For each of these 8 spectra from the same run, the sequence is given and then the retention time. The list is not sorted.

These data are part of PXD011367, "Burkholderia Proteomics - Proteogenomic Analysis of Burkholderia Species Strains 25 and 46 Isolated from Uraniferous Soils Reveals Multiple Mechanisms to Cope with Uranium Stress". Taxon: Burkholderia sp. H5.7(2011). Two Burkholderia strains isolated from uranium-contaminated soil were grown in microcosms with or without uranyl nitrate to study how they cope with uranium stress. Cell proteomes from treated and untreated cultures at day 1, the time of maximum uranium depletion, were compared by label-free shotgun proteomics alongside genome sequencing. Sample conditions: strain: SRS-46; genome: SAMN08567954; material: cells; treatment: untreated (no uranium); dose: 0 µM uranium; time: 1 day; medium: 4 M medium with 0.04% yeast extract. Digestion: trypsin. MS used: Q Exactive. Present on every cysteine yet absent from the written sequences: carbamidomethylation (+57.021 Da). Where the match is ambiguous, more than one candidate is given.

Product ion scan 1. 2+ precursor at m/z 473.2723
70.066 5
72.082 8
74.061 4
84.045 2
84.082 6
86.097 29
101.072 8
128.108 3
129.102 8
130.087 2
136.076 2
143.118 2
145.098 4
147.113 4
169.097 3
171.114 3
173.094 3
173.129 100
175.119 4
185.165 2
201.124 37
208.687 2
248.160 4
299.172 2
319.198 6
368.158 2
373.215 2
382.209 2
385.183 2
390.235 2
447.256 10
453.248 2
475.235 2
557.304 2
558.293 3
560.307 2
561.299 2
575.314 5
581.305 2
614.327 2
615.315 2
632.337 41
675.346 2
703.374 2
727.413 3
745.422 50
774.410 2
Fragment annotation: 147.113 = y1 +K; 248.160 = y2 +T; 319.198 = y3 +A; 390.235 = y4 +A; 447.256 = y5 +G; 575.314 = y6 +Q; 632.337 = y7 +G; 745.422 = y8 +I; 373.215 = y8++; 201.124 = b2 +TV; 129.102 = y1-H2O; 130.087 = y1-NH3; 557.304 = y6-H2O; 558.293 = y6-NH3; 614.327 = y7-H2O; 615.315 = y7-NH3; 727.413 = y8-H2O; 74.061 = a1; 173.129 = a2; 143.118 = internal IG-CO; 145.098 = internal AT-CO; 171.114 = internal IG; 173.094 = internal AT; 299.172 = internal IGQ; 72.082 = imm V; 84.045 = imm Q-NH3; 84.082 = imm K-NH3; 86.097 = imm L/I; 101.072 = imm Q
Candidate peptides:
  TVIGQGAATK, near certain, 99%
RT: 20.0 min

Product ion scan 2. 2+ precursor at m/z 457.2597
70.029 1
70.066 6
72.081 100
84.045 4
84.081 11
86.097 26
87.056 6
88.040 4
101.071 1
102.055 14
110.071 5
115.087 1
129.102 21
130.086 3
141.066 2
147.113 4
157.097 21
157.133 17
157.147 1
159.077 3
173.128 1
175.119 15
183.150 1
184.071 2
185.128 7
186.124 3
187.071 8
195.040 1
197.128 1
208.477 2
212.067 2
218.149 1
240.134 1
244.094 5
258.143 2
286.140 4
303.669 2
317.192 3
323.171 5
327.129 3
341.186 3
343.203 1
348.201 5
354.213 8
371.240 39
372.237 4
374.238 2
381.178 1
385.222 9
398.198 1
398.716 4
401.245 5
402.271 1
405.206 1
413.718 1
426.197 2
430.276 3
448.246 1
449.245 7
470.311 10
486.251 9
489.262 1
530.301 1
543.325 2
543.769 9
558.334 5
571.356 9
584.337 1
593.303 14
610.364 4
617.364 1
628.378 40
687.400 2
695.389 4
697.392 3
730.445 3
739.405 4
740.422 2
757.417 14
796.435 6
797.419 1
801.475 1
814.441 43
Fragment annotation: 175.119 = y1 +R; 371.240 = y3 +PV; 470.311 = y4 +V; 571.356 = y5 +T; 628.378 = y6 +G; 757.417 = y7 +E; 814.441 = y8 +G; 157.097 = b2 +VG; 286.140 = b3 +E; 739.405 = b8; 354.213 = y3-NH3; 610.364 = y6-H2O; 796.435 = y8-H2O; 797.419 = y8-NH3; 398.716 = y8-H2O++; 426.197 = b5-H2O; 129.102 = a2; 258.143 = a3; 141.066 = internal GT-H2O; 159.077 = internal GT; 187.071 = internal GE; 197.128 = internal VP; 244.094 = internal GEG; 70.066 = imm P; 72.081 = imm V; 84.045 = imm E-H2O; 102.055 = imm E
Candidate peptides:
  VGEGTVPVR, near certain, 99%
RT: 24.2 min

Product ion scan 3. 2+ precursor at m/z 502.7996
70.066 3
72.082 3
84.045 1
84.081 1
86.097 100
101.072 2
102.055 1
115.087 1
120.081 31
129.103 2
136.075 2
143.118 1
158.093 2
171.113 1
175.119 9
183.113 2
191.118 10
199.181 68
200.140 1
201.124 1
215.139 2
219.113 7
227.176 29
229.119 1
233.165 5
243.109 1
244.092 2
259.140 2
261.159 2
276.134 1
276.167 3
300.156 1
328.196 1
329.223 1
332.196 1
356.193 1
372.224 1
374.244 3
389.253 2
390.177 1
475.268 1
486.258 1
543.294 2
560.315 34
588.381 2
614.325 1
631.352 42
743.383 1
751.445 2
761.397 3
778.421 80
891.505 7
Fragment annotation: 175.119 = y1 +R; 276.167 = y2 +T; 389.253 = y3 +L; 560.315 = y5 +GN; 631.352 = y6 +A; 778.421 = y7 +F; 891.505 = y8 +L; 227.176 = b2 +LL; 374.244 = b3 +F; 158.093 = y1-NH3; 259.140 = y2-NH3; 372.224 = y3-NH3; 543.294 = y5-NH3; 614.325 = y6-NH3; 761.397 = y7-NH3; 199.181 = a2; 191.118 = internal FA-CO; 215.139 = internal LT; 219.113 = internal FA; 233.165 = internal LF-CO; 243.109 = internal AGN; 261.159 = internal LF; 276.134 = internal FAG; 332.196 = internal LFA; 356.193 = internal AGNL; 390.177 = internal FAGN; 86.097 = imm L/I; 120.081 = imm F
Candidate peptides:
  LLFAGNLTR, near certain, 99%
RT: 38.1 min

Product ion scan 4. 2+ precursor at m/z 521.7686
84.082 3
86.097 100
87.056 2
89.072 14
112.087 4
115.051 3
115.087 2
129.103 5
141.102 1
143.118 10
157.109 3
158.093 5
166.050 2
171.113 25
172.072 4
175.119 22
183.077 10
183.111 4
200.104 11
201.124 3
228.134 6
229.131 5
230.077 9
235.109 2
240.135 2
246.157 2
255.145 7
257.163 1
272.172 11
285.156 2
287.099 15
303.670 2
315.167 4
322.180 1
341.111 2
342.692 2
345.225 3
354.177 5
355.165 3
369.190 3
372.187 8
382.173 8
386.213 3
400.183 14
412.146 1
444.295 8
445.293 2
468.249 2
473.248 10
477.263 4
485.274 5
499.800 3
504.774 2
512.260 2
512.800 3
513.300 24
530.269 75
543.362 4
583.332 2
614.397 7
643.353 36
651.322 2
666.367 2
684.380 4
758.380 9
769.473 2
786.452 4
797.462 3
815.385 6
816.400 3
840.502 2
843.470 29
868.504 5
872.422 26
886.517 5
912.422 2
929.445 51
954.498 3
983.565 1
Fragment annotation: 175.119 = y1 +R; 272.172 = y2 +P; 386.213 = y3 +N; 473.248 = y4 +S; 530.269 = y5 +G; 643.353 = y6 +I; 322.180 = y6++; 758.380 = y7 +D; 872.422 = y9 +GG; 929.445 = y10 +G; 171.113 = b2 +LG; 228.134 = b3 +G; 285.156 = b4 +G; 400.183 = b5 +D; 157.109 = y1-H2O; 158.093 = y1-NH3; 255.145 = y2-NH3; 369.190 = y3-NH3; 512.260 = y5-H2O; 912.422 = y10-NH3; 382.173 = b5-H2O; 143.118 = a2; 257.163 = a4; 372.187 = a5; 115.051 = internal GG; 172.072 = internal GGG; 230.077 = internal GGD; 287.099 = internal GGGD; 86.097 = imm L/I; 87.056 = imm N; 112.087 = imm R-NH3
Candidate peptides:
  LGGGDIGSNPR, near certain, 99%
Looks chimeric with: AQGGDAVVVAR (2+, m/z 521.79): 200.104 = b2; 246.157 = y2; 345.225 = y3; 444.295 = y4; 543.362 = y5; 614.397 = y6; 786.452 = y8; 843.470 = y9
RT: 23.0 min

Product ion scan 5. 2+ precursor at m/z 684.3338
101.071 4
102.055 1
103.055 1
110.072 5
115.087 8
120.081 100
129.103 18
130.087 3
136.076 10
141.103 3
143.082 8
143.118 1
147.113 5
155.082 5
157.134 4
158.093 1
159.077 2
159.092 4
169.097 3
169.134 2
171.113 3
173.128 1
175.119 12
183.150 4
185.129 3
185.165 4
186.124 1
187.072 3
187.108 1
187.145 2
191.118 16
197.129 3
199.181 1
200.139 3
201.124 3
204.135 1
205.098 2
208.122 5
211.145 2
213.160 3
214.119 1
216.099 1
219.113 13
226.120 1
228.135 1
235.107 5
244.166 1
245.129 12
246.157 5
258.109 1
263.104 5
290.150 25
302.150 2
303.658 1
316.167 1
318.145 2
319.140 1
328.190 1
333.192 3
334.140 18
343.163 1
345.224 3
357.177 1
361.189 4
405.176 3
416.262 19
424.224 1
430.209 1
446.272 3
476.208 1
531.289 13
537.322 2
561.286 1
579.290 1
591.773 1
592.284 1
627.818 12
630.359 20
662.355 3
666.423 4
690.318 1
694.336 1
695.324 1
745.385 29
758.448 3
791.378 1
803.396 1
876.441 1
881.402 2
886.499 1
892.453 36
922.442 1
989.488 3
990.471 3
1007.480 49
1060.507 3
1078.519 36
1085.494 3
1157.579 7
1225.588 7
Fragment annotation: 175.119 = y1 +R; 246.157 = y2 +A; 345.224 = y3 +V; 416.262 = y4 +A; 531.289 = y5 +D; 630.359 = y6 +V; 745.385 = y7 +D; 892.453 = y8 +F; 1007.480 = y9 +D; 1078.519 = y10 +A; 1225.588 = y11 +F; 143.082 = b2 +AA; 290.150 = b3 +F; 361.189 = b4 +A; 158.093 = y1-NH3; 1060.507 = y10-H2O; 115.087 = a2; 333.192 = a4; 143.118 = internal AV-CO; 159.077 = internal AD-CO; 171.113 = internal AV; 187.072 = internal AD; 191.118 = internal AF-CO; 219.113 = internal AF; 235.107 = internal DF-CO; 263.104 = internal DF; 334.140 = internal FAD; 357.177 = internal DAVA; 405.176 = internal AFAD; 120.081 = imm F
Candidate peptides:
  AAFADFDVDAVAR, near certain, 99%
RT: 43.2 min

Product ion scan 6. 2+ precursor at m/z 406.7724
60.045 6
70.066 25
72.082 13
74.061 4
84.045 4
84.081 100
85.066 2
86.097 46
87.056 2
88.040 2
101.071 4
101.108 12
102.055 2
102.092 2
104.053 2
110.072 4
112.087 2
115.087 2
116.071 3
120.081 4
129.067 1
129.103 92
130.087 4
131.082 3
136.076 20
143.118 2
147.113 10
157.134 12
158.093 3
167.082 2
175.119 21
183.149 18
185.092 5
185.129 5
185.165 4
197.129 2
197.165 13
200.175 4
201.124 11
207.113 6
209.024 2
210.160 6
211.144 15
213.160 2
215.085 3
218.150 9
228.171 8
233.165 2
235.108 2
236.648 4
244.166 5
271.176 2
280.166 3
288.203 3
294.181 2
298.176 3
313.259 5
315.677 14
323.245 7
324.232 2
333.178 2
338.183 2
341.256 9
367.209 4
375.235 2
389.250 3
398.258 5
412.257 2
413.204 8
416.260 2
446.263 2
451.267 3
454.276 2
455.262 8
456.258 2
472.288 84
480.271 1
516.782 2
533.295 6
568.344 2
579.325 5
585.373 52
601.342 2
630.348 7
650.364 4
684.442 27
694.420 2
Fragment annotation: 175.119 = y1 +R; 288.203 = y2 +L; 375.235 = y3 +S; 472.288 = y4 +P; 236.648 = y4++; 585.373 = y5 +I; 684.442 = y6 +V; 228.171 = b2 +KV; 341.256 = b3 +I; 158.093 = y1-NH3; 271.176 = y2-NH3; 454.276 = y4-H2O; 455.262 = y4-NH3; 568.344 = y5-NH3; 210.160 = b2-H2O; 211.144 = b2-NH3; 323.245 = b3-H2O; 324.232 = b3-NH3; 101.108 = a1; 200.175 = a2; 313.259 = a3; 398.258 = precursor-NH3++; 167.082 = internal PS-H2O; 185.092 = internal PS; 185.165 = internal VI-CO; 201.124 = internal SL; 213.160 = internal VI; 280.166 = internal IPS-H2O; 298.176 = internal IPS; 60.045 = imm S; 70.066 = imm P; 72.082 = imm V; 84.081 = imm K-NH3; 86.097 = imm L/I; 112.087 = imm R-NH3
Candidate peptides:
  KVIPSLR, near certain, 99%
RT: 24.5 min

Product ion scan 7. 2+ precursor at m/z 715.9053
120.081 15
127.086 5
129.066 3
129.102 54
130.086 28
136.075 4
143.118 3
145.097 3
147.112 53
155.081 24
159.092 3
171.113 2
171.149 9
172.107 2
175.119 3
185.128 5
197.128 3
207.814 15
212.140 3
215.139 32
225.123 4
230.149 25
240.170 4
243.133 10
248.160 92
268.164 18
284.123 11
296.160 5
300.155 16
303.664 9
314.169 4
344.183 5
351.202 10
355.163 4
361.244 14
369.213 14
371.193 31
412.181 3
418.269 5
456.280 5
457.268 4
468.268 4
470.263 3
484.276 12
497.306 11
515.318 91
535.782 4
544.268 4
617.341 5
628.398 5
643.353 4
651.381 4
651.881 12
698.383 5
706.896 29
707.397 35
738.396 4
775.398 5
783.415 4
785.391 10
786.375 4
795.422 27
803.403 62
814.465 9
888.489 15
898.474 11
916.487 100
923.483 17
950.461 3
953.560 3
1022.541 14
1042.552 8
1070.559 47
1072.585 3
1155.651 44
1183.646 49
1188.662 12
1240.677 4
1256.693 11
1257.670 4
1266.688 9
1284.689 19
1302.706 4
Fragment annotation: 147.112 = y1 +K; 248.160 = y2 +T; 361.244 = y3 +L; 418.269 = y4 +G; 515.318 = y5 +P; 628.398 = y6 +I; 814.465 = y8 +GE; 1188.662 = y11 +AFR; 651.381 = y12++ +I; 243.133 = b2 +EI; 314.169 = b3 +A; 617.341 = b5 +FR; 803.403 = b7 +GE; 916.487 = b8 +I; 1070.559 = b10 +PG; 535.782 = b10++; 1183.646 = b11 +L; 1284.689 = b12 +T; 129.102 = y1-H2O; 130.086 = y1-NH3; 230.149 = y2-H2O; 497.306 = y5-H2O; 225.123 = b2-H2O; 296.160 = b3-H2O; 785.391 = b7-H2O; 786.375 = b7-NH3; 898.474 = b8-H2O; 1266.688 = b12-H2O; 215.139 = a2; 888.489 = a8; 1155.651 = a11; 1256.693 = a12; 706.896 = precursor-H2O++; 127.086 = internal PG-CO; 143.118 = internal GL-CO; 155.081 = internal PG; 171.113 = internal GL; 185.128 = internal IA; 268.164 = internal IPG; 300.155 = internal GEI; 369.213 = internal PGLT; 120.081 = imm F; 707.397 = precursor-H2O++ iso1
Candidate peptides:
  EIAFRGEIPGLTK, near certain, 99%
RT: 40.3 min

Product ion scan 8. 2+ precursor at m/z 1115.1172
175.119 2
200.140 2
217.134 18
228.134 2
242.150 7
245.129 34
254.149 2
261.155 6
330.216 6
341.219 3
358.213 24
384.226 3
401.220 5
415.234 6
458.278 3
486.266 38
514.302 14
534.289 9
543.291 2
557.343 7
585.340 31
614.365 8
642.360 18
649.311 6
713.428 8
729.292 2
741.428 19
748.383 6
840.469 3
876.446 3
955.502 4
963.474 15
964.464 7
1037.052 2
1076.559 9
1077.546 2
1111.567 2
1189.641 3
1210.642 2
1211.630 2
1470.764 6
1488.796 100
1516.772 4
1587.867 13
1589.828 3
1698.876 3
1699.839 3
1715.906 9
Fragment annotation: 261.155 = y3 +GGK; 534.289 = y6 +SSV; 649.311 = y7 +D; 748.383 = y8 +V; 876.446 = y9 +Q; 963.474 = y10 +S; 1076.559 = y11 +L; 1189.641 = y12 +L; 1488.796 = y15 +PTT; 1587.867 = y16 +V; 1715.906 = y17 +Q; 1037.052 = y20++ +PFI; 254.149 = b3 +GVP; 401.220 = b4 +F; 514.302 = b5 +I; 642.360 = b6 +Q; 741.428 = b7 +V; 1470.764 = y15-H2O; 1698.876 = y17-NH3; 614.365 = a6; 200.140 = internal QV-CO; 217.134 = internal PF-CO; 228.134 = internal QV; 242.150 = internal IQ; 245.129 = internal PF; 341.219 = internal IQV; 358.213 = internal PFI; 585.340 = internal PFIQV
Candidate peptides:
  GVPFIQVPTTLLSQVDSSVGGK, near certain, 99%
RT: 55.0 min